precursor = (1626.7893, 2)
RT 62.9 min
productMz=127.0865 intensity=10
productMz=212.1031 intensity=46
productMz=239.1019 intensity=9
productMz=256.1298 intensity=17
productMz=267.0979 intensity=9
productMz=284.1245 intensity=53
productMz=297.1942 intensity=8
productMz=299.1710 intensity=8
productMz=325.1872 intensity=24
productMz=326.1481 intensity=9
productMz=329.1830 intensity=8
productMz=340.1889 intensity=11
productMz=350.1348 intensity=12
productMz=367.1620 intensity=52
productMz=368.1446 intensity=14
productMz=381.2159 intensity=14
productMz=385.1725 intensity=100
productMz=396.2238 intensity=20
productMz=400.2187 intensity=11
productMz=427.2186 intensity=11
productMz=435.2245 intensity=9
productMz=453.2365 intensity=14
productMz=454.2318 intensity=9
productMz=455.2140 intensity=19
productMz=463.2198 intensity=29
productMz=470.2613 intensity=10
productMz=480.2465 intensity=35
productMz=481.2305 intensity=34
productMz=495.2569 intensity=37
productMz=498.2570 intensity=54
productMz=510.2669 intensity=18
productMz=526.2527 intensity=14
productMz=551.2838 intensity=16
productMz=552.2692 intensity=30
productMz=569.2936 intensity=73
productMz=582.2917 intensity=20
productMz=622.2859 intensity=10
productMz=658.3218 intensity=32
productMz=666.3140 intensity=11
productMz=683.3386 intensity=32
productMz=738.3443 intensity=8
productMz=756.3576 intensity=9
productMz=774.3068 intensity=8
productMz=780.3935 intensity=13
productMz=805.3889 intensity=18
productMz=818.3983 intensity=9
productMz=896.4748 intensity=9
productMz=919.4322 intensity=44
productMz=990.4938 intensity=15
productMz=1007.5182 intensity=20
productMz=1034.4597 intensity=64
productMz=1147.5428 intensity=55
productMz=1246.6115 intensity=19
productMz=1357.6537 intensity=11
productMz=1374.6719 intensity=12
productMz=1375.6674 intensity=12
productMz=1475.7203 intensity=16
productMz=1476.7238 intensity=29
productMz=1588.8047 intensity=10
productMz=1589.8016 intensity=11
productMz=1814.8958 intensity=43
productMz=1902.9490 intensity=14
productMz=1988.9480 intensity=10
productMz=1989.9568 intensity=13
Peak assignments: y3 +FSK = 381.2159, y4 +N = 495.2569, y5 +Y = 658.3218, y6 +F = 805.3889, y7 +N = 919.4322, y8 +D = 1034.4597, y9 +I = 1147.5428, y10 +V = 1246.6115, y11 +Q = 1374.6719, y12 +T = 1475.7203, y13 +L = 1588.8047, y15 +PE = 1814.8958, y17 +SS = 1988.9480, b2 +[Delta:H(2)C(2)]-QE = 284.1245, b3 +T = 385.1725, b4 +I = 498.2570, b5 +A = 569.2936, b6 +N = 683.3386, b7 +P = 780.3935, b9 +NI = 1007.5182, y11-NH3 = 1357.6537, y27-NH3++ = 1476.7238, b2-NH3 = 267.0979, b3-H2O = 367.1620, b3-NH3 = 368.1446, b4-H2O = 480.2465, b4-NH3 = 481.2305, b5-H2O = 551.2838, b5-NH3 = 552.2692, b6-NH3 = 666.3140, b9-NH3 = 990.4938, b19-NH3 = 1989.9568, a1 = 127.0865, a2 = 256.1298, a4 = 470.2613, int(NP) = 212.1031, int(IAN) = 299.1710, int(PNI) = 325.1872, int(NPN) = 326.1481, int(TQV) = 329.1830, int(PEL) = 340.1889, int(IANP) = 396.2238, int(TIAN) = 400.2187, int(SPEL) = 427.2186, int(PNIAGE) = 582.2917, y11 isotope = 1375.6674, y13 isotope = 1589.8016
Peptide call: [Delta:H(2)C(2)]-QETIANPNIAGESSPELTQVIDNFYNFSK 0.90
Monoisotopic mass: 3251.5623 Da | Bonds covered: 20 of 28 | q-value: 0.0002 | Order not fixed by the main ion series: Q1-E2, N8-I9, A10-E12, P15-E16, F27-K29

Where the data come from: The biological material was derived from Prevotella intermedia ATCC 25611 = DSM 20706. Sample conditions: strain: ATCC 25611. Protease: trypsin. The instrument used was Orbitrap Fusion Lumos.